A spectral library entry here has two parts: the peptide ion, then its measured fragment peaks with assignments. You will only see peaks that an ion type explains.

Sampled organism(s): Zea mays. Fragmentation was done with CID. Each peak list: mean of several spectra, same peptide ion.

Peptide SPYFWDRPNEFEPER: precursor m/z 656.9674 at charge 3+
* 311.13 <3> = internal YF
* 348.15 <13> = b3
* 401.21 <12> = y3
* 467.22 <12> = a4
* 495.22 <12> = b4
* 530.25 <6> = y4
* 587.28 <8> = y9++
* 595.59 <14> = y13+++
* 627.95 <40> = y14+++
* 644.79 <32> = y10++
* 651.29 <12> = p-NH3+++
* 677.31 <9> = y5
* 737.83 <90> = y11++
* 811.36 <100> = y12++
* 884.38 <5> = y13-NH3++
* 884.88 <7> = y13-NH3++ isotope
* 892.89 <78> = y13++
* 920.41 <4> = y7
* 941.42 <10> = y14++
* 1017.45 <7> = y8
* 1018.44 <7> = y8 isotope
Estimated confidence: 99%

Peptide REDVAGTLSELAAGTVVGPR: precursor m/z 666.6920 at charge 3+
* 412.71 <8> = b8-H2O++
* 428.25 <18> = y4
* 456.23 <20> = b9-H2O++
* 465.23 <8> = b9++
* 520.74 <26> = b10-H2O++
* 527.32 <16> = y5
* 529.75 <13> = b10++
* 586.29 <15> = b11++
* 586.79 <8> = b11++ isotope
* 621.81 <9> = b12++
* 622.32 <11> = b12++ isotope
* 628.29 <13> = b6
* 628.37 <16> = y6
* 685.39 <100> = y7
* 711.33 <20> = b7-H2O
* 729.34 <51> = b7
* 738.42 <8> = y8-H2O
* 756.42 <85> = y8
* 809.45 <11> = y9-H2O
* 827.46 <78> = y9
* 911.44 <21> = b9-H2O
* 929.46 <16> = b9
* 940.55 <21> = y10
* 1058.50 <53> = b10
* 1069.60 <8> = y11
* 1156.62 <7> = y12
Estimated confidence: 99%

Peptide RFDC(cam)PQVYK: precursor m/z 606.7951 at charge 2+
* 310.17 <39> = y2
* 338.64 <5> = b5++
* 402.67 <15> = b6++
* 409.24 <12> = y3
* 419.20 <30> = b3
* 452.20 <5> = b7++
* 551.23 <8> = a4
* 562.20 <6> = b4-NH3
* 579.22 <88> = b4
* 597.78 <7> = p-H2O++
* 598.27 <22> = p-NH3++
* 634.34 <13> = y5
* 676.28 <7> = b5
* 776.34 <21> = a6
* 787.31 <9> = b6-NH3
* 794.38 <15> = y6
* 804.33 <100> = b6
* 875.41 <66> = a7
* 886.38 <9> = b7-NH3
* 903.40 <93> = b7
* 1038.47 <16> = y8-H2O
* 1056.47 <5> = y8
* 1066.46 <27> = b8
Estimated confidence: 99%